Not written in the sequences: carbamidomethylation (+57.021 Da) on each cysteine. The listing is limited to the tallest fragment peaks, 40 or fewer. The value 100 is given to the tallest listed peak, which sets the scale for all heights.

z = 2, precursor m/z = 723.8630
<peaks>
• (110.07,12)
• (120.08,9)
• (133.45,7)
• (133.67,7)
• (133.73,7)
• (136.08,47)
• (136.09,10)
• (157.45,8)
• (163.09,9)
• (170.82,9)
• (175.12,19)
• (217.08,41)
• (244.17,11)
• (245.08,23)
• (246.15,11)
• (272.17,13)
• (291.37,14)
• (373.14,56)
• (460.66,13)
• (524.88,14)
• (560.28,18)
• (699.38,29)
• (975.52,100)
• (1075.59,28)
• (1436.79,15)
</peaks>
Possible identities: {"DEQVYILEANPR": "99%"}
Modifications: none; Molecular formula: C63H99N17O22; Precursor error: -2.5 ppm; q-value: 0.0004; Source protein: Carbamoyl phosphate synthase large chain (carB, Q31QC6); Position in protein: 857-868
Fragment matches:
136.08 imm Y
175.12 y1
217.08 a2
245.08 b2
272.17 y2
373.14 b3
699.38 y6
975.52 y8

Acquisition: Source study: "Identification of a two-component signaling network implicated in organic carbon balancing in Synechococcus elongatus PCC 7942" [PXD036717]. Species sampled: Synechococcus elongatus PCC 7942 = FACHB-805. Conditions of this sample: strain: PCC 7942; material: cells; genotype: sucrose export strain (CscB-SPS); extract: streptavidin-enriched biotinylated proteins; comparison: ManS-APEX2 bait versus parent strain without fusion. Digestion enzyme: trypsin. Acquisition was done on Q Exactive. Processing: isotope clusters collapsed and converted to charge 1; other peaks left as measured.